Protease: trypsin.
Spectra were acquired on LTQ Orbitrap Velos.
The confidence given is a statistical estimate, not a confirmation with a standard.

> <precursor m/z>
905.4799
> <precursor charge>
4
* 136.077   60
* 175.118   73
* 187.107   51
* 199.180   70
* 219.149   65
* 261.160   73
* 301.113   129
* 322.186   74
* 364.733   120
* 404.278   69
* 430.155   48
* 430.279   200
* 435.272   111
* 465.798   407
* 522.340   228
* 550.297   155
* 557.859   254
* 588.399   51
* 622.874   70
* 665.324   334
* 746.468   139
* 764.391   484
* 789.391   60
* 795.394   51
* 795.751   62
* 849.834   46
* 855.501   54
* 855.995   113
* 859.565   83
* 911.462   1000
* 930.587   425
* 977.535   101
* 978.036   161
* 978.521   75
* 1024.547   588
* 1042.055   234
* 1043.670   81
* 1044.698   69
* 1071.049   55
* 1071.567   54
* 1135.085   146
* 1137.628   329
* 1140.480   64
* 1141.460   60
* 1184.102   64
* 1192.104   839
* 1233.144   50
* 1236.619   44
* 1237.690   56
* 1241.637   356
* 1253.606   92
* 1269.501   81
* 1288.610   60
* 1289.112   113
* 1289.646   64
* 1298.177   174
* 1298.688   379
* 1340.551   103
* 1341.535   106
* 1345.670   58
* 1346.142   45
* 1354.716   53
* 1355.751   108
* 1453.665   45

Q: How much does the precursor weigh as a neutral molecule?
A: 3617.890 Da [(m/z − 1.00728) × 4].

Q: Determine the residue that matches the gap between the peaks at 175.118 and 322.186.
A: Observed difference: 147.068. Matching residue: phenylalanine (F). Residue mass: 147.068.

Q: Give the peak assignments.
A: y7 = 911.462; b19(2+) = 1192.104; y8 = 1024.547; y6 = 764.391; b7 = 930.587; b21(2+)+i = 1298.688; b20(2+) = 1241.637; y5 = 665.324; y9 = 1137.628; b16(2+) = 1042.055; b21(2+) = 1298.177; b15(2+)+i = 978.036; y4 = 550.297; b5 = 746.468; int. GQD = 301.113; y21(2+)+i = 1289.112; y3 = 435.272; b15(2+) = 977.535; b6 = 859.565; b8 = 1043.670; y2 = 322.186; y1 = 175.118; int. LF = 261.160; b1 = 404.278; y21(2+) = 1288.610; Imm-Y = 136.077; b13(2+) = 855.501; b22(2+) = 1354.716; b3 = 588.399; int. EGQD = 430.155

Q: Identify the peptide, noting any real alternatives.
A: (itraq8)-VALTGLAIAEYFRDEEGQDVLLFVDN(deam)IFR
Confidence: very strong, 98%